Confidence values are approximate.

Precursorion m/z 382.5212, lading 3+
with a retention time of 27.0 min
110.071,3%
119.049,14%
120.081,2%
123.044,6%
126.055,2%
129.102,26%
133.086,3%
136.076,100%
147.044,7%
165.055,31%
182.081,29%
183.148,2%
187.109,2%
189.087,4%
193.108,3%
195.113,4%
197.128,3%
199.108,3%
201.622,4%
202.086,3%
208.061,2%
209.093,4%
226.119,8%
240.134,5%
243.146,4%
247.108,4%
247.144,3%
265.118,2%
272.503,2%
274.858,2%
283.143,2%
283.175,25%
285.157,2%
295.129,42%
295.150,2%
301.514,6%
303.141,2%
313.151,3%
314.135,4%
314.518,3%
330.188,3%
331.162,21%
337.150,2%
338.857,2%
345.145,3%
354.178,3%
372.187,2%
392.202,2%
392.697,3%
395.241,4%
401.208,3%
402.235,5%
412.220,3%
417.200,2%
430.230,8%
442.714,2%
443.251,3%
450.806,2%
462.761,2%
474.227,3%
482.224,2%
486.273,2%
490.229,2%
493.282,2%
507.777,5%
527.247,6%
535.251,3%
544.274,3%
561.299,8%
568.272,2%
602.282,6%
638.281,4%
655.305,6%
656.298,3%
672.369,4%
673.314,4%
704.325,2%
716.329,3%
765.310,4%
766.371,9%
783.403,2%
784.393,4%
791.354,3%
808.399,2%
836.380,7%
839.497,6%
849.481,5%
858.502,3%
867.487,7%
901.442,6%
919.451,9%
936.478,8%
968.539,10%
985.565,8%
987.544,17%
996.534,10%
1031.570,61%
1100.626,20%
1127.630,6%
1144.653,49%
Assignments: 182.081 [y1 +Y]; 345.145 [y2 +Y]; 602.282 [y4 +KE]; 716.329 [y5 +N]; 331.162 [b3 +KSD]; 430.230 [b4 +V]; 544.274 [b5 +N]; 672.369 [b6 +K]; 401.208 [b7^2+ +E]; 199.108 [b2-NH3]; 313.151 [b3-H2O]; 314.135 [b3-NH3]; 412.220 [b4-H2O]; 527.247 [b5-NH3]; 783.403 [b7-H2O]; 392.202 [b7-H2O^2+]; 392.697 [b7-NH3^2+]; 474.227 [b8-NH3^2+]; 402.235 [a4]; 354.178 [internal NKE-H2O]; 372.187 [internal NKE]; 535.251 [internal NKEY]; 136.076 [imm Y]
Best hit: KSDVNKEYY
Match confidence: 0.99
Lower-ranked matches: none
Modified residues: none; Chemical formula: C51H76N12O18; Calculated mass: 1144.5401 Da; Precursor error: +1.5 ppm; From protein: Pre-mRNA-splicing factor RBM22 (RBM22, Q9NW64); Location: 109-117; Measured neutral mass: 1144.542 Da; Order not shown by the fragments: K1-D3

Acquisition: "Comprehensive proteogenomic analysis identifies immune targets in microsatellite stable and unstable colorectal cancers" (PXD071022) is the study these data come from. Organism: Homo sapiens. The sample: material: primary tumor tissue (colon); clinical group: colorectal signet ring cell carcinoma; extract: HLA class I peptides (W6/32 immunoprecipitation). Proteolytic digestion was not part of the sample preparation. Acquired on Orbitrap Ascend.